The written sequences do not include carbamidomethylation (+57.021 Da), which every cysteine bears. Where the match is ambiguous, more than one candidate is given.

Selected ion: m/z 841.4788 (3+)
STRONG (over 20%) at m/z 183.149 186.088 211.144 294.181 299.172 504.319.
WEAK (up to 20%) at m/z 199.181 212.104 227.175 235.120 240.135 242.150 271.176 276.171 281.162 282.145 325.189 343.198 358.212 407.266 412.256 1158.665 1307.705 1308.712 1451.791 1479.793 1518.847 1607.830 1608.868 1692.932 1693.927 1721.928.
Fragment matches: 183.15 (int(PL-CO)); 186.09 (b2); 199.18 (int(LL-CO)); 211.14 (int(PL)); 227.18 (int(LL)); 235.12 (int(PH)); 242.15 (int(LQ)); 271.18 (a3); 276.17 (y2-H2O); 281.16 (b3-H2O); 282.15 (b3-NH3); 294.18 (y2); 299.17 (b3); 325.19 (int(LQT-H2O)); 343.20 (int(LQT)); 358.21 (int(PIF)); 407.27 (y3); 412.26 (b4); 504.32 (y4)
Leading candidate: NALLQTAPHYVRPLETTIPIFK 90%
Elemental formula: C118H188N30O31; Precursor error: +3.5 ppm; Intensity explained: 88%; Bonds covered: 6 of 21; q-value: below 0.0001; Measured neutral mass: 2521.415 Da

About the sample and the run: The sample was prepared from Microbacterium sp. LEw-1055. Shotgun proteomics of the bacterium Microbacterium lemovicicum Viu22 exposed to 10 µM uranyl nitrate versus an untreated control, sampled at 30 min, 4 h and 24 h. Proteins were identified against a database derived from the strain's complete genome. Conditions of this sample: strain: Viu22. Enzyme used for proteolysis: trypsin. Instrument = Q Exactive HF.